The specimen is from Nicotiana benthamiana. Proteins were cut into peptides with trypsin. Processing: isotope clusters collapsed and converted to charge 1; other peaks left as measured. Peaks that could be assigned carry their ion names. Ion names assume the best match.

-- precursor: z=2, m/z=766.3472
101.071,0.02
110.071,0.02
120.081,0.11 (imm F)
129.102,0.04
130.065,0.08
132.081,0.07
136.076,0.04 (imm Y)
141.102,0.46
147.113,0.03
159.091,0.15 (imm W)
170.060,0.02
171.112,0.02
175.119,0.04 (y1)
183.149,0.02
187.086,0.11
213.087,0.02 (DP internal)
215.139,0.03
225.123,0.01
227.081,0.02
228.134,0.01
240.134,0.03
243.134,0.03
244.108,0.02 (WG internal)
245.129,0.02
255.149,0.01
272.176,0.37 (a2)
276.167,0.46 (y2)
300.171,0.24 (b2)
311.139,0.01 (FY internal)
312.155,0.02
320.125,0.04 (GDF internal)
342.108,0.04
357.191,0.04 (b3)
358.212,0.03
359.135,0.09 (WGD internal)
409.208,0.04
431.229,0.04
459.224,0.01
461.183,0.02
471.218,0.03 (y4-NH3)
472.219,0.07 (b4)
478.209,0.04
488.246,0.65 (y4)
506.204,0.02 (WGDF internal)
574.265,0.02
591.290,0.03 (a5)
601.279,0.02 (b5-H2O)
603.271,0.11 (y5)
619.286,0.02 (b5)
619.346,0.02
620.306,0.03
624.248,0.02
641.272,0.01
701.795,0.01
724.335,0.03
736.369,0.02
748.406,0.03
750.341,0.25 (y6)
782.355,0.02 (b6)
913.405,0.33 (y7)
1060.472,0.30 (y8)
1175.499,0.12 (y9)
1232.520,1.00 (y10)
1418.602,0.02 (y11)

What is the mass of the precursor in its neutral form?
1530.680 Da = 2 × (m/z − 1.00728).

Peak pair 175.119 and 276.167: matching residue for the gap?
The gap equals 101.048 and corresponds to threonine (T), which has a residue mass of 101.048.

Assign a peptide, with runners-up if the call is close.
LWGDFYFDPDTR, 0.99

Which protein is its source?
SNU114 homolog (LOC104242211, A0A1U7Y0V7, Nicotiana sylvestris), residues 357 to 368; it is shared, with other genes numbering 1.

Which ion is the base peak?
It is y10 at m/z 1232.520: the last 10 residues (GDFYFDPDTR), charge 1+.

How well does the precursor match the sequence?
The m/z calculates to 766.3462, so the error is +1.2 ppm.